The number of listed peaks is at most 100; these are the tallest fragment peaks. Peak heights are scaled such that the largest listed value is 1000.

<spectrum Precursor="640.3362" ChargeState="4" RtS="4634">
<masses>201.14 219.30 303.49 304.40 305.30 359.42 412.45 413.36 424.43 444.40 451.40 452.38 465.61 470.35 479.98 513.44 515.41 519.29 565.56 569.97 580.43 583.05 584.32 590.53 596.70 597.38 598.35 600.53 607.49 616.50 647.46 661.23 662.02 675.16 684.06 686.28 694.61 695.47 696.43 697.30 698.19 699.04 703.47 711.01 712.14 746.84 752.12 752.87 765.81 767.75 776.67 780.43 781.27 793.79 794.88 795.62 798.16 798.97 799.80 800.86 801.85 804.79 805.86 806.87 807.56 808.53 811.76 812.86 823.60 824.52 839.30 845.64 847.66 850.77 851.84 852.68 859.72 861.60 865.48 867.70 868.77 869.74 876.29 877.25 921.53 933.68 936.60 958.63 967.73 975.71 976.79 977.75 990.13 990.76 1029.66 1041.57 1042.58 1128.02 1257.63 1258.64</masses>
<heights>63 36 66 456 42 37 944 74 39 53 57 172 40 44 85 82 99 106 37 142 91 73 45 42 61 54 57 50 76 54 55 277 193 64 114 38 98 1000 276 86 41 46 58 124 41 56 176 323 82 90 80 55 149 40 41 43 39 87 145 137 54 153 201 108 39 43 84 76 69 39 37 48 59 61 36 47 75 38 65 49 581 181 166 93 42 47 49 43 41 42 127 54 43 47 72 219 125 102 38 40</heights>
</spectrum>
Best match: unknown

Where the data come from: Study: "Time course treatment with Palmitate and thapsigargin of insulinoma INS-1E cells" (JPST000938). Sample origin: Rattus rattus. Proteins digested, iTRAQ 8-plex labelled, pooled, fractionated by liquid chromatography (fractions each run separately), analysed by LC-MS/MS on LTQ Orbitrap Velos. Sample details: material: INS-1E insulinoma cells; strain: INS-1E. Proteolysis: trypsin. Data were collected with CID fragmentation on LTQ Orbitrap Velos. MS2 resolution: low (0.5 m/z tolerance).